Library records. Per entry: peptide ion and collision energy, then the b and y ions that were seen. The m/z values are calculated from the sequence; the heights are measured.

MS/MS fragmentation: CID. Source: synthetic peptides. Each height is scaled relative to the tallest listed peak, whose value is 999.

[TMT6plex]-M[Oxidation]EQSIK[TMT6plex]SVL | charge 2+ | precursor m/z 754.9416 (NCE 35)
377.206 40 <b1>
506.248 100 <b2>
596.344 250 <b6++>
634.307 50 <b3>
639.860 310 <b7++>
675.460 310 <y4>
689.394 999 <b8++>
721.339 30 <b4>
788.544 40 <y5>
834.423 60 <b5>
875.576 80 <y6>
1003.635 130 <y7>
1132.677 120 <y8>

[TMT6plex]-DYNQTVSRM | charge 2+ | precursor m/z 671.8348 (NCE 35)
246.634 18 <y4++>
306.159 18 <y2>
345.197 363 <b1>
361.187 18 <y6++>
393.191 54 <y3>
418.208 54 <y7++>
492.260 73 <y4>
508.260 109 <b2>
593.308 127 <y5>
597.309 999 <b8++>
622.303 200 <b3>
721.366 73 <y6>
750.362 164 <b4>
835.409 127 <y7>
851.410 164 <b5>
950.478 309 <b6>
998.472 436 <y8>
1037.510 109 <b7>

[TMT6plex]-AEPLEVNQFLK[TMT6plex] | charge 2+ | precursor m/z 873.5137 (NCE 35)
301.207 130 <b1>
376.276 220 <y1>
430.250 559 <b2>
489.360 150 <y2>
527.303 50 <b3>
636.428 200 <y3>
640.387 130 <b4>
658.892 20 <y9++>
764.487 110 <y4>
769.429 509 <b5>
878.530 150 <y5>
977.598 350 <y6>
982.541 120 <b7>
1106.641 160 <y7>
1110.599 140 <b8>
1219.725 40 <y8>
1257.668 160 <b9>
1316.778 999 <y9>
1370.752 200 <b10>
1445.820 130 <y10>

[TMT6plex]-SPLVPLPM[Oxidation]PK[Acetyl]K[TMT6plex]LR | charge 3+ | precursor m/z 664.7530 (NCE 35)
288.203 20 <y2>
317.202 400 <b1>
456.813 280 <y5++>
527.339 270 <b3>
530.331 10 <y6++>
578.857 529 <y7++>
626.407 999 <b4>
645.461 330 <y3>
683.926 589 <y9++>
723.460 40 <b5>
733.460 130 <y10++>
790.002 30 <y11++>
815.566 10 <y4>
836.544 589 <b6>
838.528 949 <y12++>
853.028 50 <b11++>
909.570 190 <b12++>
912.619 280 <y5>
1059.655 30 <y6>
1080.632 20 <b8>
1156.707 180 <y7>
1366.844 100 <y9>

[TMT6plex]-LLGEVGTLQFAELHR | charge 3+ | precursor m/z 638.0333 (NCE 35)
277.656 10 <y4++>
313.174 160 <y5++>
450.738 150 <y7++>
507.280 340 <y8++>
586.315 100 <y10++>
625.342 549 <y5>
642.402 490 <b4>
741.471 440 <b5>
772.410 999 <y6>
798.492 290 <b6>
869.490 190 <b14++>
899.540 500 <b7>
900.469 909 <y7>
1012.624 200 <b8>
1013.553 200 <y8>
1114.600 20 <y9>
1140.683 170 <b9>
1171.622 20 <y10>
1287.751 20 <b10>
1600.915 20 <b13>

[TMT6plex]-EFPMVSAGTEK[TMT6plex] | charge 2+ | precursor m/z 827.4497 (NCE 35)
359.213 390 <b1>
376.276 200 <y1>
411.232 10 <y6++>
505.318 160 <y2>
506.281 529 <b2>
574.813 30 <y9++>
603.334 50 <b3>
606.366 50 <y3>
648.347 20 <y10++>
663.387 340 <y4>
734.374 519 <b4>
821.457 90 <y6>
833.443 50 <b5>
920.475 280 <b6>
991.512 80 <b7>
1048.533 40 <b8>
1051.566 70 <y8>
1148.618 999 <y9>
1149.581 110 <b9>
1278.624 70 <b10>
1295.687 270 <y10>

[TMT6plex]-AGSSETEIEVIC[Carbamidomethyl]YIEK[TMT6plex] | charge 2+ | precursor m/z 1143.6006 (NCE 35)
358.229 30 <b2>
376.276 300 <y1>
445.261 100 <b3>
505.318 340 <y2>
532.293 100 <b4>
618.402 230 <y3>
661.335 340 <b5>
762.383 220 <b6>
781.466 310 <y4>
891.426 999 <b7>
941.496 779 <y5>
964.990 20 <y14++>
1004.510 609 <b8>
1054.580 689 <y6>
1133.552 200 <b9>
1153.649 280 <y7>
1232.621 739 <b10>
1282.691 470 <y8>
1345.705 490 <b11>
1395.776 290 <y9>
1505.735 110 <b12>
1524.818 110 <y10>
1625.866 180 <y11>
1668.799 80 <b13>
1754.908 50 <y12>
1781.883 100 <b14>
1841.940 40 <y13>
1910.926 100 <b15>
1928.972 50 <y14>
1985.994 50 <y15>

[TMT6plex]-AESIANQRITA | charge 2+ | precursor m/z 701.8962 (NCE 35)
301.207 180 <b1>
430.250 400 <b2>
443.759 40 <y8++>
460.288 60 <y4>
487.275 10 <y9++>
517.282 310 <b3>
550.307 999 <b8++>
551.796 10 <y10++>
588.346 90 <y5>
606.849 170 <b9++>
630.366 579 <b4>
657.372 330 <b10++>
701.403 20 <b5>
702.389 20 <y6>
773.426 280 <y7>
815.446 270 <b6>
886.510 140 <y8>
943.505 150 <b7>
973.543 509 <y9>
1102.585 260 <y10>
1212.690 10 <b9>